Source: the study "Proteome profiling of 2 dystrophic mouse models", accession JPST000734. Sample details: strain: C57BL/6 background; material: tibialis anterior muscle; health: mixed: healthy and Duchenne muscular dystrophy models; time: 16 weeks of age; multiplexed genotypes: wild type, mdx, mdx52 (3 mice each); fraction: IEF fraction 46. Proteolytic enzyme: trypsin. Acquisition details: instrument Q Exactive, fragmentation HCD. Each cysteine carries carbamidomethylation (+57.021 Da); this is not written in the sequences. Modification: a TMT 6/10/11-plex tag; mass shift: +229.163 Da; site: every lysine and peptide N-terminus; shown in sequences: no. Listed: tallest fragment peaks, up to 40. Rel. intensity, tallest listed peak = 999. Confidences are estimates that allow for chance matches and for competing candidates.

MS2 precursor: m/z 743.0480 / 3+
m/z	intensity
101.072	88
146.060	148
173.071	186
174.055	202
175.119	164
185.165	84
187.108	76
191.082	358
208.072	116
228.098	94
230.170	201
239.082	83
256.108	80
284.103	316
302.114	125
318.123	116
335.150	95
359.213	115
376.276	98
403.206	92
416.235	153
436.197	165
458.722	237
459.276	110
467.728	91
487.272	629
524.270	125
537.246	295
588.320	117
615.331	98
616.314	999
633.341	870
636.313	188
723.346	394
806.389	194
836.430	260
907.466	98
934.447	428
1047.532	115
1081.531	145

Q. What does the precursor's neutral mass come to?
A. A neutral mass of 2226.122 Da follows from (m/z − 1.00728) × 3.

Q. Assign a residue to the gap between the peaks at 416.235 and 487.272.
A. A gap of 71.037 fits alanine (A), residue mass 71.037.

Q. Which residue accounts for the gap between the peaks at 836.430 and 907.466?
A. The match is alanine (A): gap 71.036, residue mass 71.037.

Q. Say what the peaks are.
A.
175.119 → y(1)
335.150 → y(2)
436.197 → y(3)
537.246 → y(4)
636.313 → y(5)
723.346 → y(6)
836.430 → y(7)
907.466 → y(8)
1081.531 → y(10)
359.213 → b(1)
416.235 → b(2)
487.272 → b(3)
616.314 → b(4)
806.389 → b(5)
934.447 → b(6)
1047.532 → b(7)
318.123 → y(2)-NH3
459.276 → a(3)
588.320 → a(4)
187.108 → VS internal
101.072 → Q immonium
230.170 → whole tag

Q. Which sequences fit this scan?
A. EGAEW(kyn)QLVSSAISVTTCR
Conf.: fairly high